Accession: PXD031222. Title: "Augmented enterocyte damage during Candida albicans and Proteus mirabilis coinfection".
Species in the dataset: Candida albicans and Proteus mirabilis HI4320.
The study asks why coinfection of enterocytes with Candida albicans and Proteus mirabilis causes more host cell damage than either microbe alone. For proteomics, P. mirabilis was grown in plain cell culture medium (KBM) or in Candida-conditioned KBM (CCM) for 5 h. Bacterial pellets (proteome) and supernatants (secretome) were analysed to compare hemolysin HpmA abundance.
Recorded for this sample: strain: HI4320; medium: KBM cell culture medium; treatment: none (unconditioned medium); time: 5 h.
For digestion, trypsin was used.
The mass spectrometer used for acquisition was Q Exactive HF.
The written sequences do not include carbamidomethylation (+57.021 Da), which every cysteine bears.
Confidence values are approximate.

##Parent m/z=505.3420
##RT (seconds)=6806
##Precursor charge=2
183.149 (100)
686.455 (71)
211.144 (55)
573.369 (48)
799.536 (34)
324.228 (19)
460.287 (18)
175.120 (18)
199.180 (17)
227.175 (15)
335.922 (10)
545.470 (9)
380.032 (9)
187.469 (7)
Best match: IPIIILTAR (high)
Modifications: none; Share of listed intensity explained: 92%; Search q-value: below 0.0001; Observed mass: 1008.669 Da
What each peak is: 175.120 y1 +R, 460.287 y4 +LTA, 573.369 y5 +I, 686.455 y6 +I, 799.536 y7 +I, 211.144 b2 +IP, 324.228 b3 +I, 183.149 a2, 199.180 int. II-CO, 227.175 int. II